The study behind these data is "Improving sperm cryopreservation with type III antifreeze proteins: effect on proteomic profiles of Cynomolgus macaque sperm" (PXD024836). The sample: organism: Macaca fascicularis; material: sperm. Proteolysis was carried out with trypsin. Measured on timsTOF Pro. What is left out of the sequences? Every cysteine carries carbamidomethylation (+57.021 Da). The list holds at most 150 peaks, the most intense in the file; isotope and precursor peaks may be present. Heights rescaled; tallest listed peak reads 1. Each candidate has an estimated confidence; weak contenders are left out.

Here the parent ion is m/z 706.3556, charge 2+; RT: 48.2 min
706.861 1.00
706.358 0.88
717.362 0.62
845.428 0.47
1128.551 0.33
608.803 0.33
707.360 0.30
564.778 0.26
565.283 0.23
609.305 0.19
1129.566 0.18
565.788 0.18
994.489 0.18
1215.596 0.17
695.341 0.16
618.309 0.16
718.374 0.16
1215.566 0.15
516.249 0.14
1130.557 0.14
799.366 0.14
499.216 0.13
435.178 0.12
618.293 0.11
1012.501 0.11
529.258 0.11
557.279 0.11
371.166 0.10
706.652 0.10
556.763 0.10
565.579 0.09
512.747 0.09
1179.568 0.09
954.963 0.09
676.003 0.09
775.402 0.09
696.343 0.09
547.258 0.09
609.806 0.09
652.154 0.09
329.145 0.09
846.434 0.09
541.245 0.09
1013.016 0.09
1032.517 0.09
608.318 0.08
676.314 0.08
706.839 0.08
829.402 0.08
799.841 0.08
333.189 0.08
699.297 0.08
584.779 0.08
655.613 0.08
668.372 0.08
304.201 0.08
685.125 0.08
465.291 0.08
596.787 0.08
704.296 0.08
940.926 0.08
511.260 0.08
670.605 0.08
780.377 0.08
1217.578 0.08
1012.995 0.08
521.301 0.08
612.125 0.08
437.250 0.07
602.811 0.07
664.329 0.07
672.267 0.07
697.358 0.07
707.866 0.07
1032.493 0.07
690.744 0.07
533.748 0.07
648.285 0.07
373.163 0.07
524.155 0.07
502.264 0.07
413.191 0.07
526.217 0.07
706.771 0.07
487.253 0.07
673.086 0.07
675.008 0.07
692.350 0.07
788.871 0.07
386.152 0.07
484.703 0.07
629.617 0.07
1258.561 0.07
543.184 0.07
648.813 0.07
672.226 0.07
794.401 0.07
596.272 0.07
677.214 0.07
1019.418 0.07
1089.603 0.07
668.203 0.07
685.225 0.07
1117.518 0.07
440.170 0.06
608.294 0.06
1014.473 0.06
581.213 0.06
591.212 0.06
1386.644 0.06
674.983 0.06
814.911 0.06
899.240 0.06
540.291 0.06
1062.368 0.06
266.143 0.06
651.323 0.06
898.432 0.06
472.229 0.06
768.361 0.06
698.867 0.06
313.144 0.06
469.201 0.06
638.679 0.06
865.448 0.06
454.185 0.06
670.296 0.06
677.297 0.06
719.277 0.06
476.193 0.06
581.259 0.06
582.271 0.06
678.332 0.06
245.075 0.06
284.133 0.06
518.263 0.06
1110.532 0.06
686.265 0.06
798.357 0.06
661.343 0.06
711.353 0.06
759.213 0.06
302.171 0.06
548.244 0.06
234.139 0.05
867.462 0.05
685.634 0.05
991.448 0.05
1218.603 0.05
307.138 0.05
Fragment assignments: 234.139: y2 +SK, 547.258: y5 +EPS, 618.309: y6 +A, 717.362: y7 +V, 845.428: y8 +Q, 516.249: y9^2 +W, 1128.551: y10 +P, 564.778: y10^2, 1215.596: y11 +S, 608.294: y11^2, 695.341: b6, 794.401: b7 +V, 865.448: b8 +A, 994.489: b9 +E, 529.258: y5-H2O, 1014.473: y9-NH3, 1110.532: y10-H2O, 648.813: y12-H2O^2, 266.143: b3-H2O, 697.358: prec-H2O^2, 706.358: prec^2, 371.166: internal SPW, 511.260: internal PWQV, 565.283: y10^2 iso1, 565.788: y10^2 iso2, 696.343: b6 iso1, 846.434: y8 iso1
Matches:
1. PVSPWQVAEPSSK - 99%
Modifications: none | Formula: C64H98N16O20 | Calculated monoisotopic mass: 1410.7143 Da | Error: -12.5 ppm | Backbone bonds with an ion: 9 of 12 | Precursor neutral mass: 1410.697 Da | Cleavage: one end was not made by the enzyme | Residues the ladder does not order: P1-V2, P10-S11, S12-K13